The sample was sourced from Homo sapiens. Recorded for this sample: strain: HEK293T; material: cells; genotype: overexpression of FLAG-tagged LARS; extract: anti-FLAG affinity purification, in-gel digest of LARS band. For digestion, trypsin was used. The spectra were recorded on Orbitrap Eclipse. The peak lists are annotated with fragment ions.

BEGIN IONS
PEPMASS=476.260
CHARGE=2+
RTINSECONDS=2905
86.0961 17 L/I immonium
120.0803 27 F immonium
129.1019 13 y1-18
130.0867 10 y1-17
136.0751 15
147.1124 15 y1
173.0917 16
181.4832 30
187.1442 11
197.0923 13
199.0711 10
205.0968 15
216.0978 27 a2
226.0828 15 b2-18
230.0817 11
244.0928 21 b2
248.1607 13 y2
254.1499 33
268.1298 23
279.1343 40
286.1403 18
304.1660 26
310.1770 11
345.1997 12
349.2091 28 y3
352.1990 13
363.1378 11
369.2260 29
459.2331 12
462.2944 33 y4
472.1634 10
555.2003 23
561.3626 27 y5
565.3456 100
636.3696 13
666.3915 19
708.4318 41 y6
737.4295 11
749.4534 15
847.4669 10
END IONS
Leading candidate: NEFVLTTK
Match confidence: almost certain, 99%
Competing matches: -
Modified residues: none; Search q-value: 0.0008; Protein's organism: Homo sapiens; Measured neutral mass: 950.505 Da